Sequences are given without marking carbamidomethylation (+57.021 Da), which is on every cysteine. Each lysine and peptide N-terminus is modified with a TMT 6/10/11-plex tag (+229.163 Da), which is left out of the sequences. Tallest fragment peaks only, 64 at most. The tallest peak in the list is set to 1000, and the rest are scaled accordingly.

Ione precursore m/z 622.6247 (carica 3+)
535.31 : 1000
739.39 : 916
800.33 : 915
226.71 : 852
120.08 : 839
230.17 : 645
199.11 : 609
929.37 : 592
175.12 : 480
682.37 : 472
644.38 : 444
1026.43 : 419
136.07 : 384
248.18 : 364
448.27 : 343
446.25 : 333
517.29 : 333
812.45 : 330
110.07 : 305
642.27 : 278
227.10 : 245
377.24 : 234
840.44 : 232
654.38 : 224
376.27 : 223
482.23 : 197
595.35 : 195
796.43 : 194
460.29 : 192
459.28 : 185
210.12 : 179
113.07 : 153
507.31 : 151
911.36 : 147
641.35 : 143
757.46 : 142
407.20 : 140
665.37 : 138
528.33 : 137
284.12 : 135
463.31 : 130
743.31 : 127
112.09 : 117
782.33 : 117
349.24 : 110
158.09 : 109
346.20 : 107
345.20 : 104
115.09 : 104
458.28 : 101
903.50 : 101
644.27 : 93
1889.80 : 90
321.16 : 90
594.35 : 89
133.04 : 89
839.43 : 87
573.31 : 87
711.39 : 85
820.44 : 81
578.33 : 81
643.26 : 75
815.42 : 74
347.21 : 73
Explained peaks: 112.09 imm R-NH3, 120.08 imm F, 133.04 imm C(cam), 136.07 imm Y, 158.09 y1-NH3, 175.12 y1, 199.11 TP internal, 227.10 PE internal, 230.17 cleaved tag, 284.12 PEG internal, 321.16 y2-NH3, 349.24 a1, 377.24 b1, 407.20 y3-H2O, 448.27 b2, 482.23 y4, 507.31 a3, 517.29 b3-H2O, 535.31 b3, 642.27 y5, 654.38 a4, 682.37 b4, 711.39 a5, 739.39 b5, 743.31 y6, 782.33 y7-H2O, 800.33 y7, 812.45 a6, 840.44 b6, 911.36 y8-H2O, 929.37 y8, 1026.43 y9
Suggested sequence: FASFGTPEGTCGSYR (confidence 99%)
Modified residues: only the fixed ones
Elemental formula: C79[13C]4H121N20[15N]O26S
Calculated monoisotopic mass: 1864.8617 Da
Precursor mass error: -5.0 ppm
Share of listed intensity explained: 66%
Backbone bonds with an ion: 12 of 14
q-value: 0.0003

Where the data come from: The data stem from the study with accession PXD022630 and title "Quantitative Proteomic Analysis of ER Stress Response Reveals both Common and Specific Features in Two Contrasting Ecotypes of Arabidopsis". The analysed material came from Arabidopsis thaliana. The study compares the proteome response to endoplasmic reticulum stress, induced by tunicamycin, in seedlings of two Arabidopsis ecotypes (Col and Ler) differing in stress sensitivity, with a bzip28 bzip60 double mutant in the Col background as a further control. Untreated and treated seedlings were analysed in three biological replicates using TMT isobaric labelling, so each run holds a mix of conditions. Experimental condition: material: whole seedlings. The protease here was trypsin. Data were collected with HCD fragmentation on Q Exactive.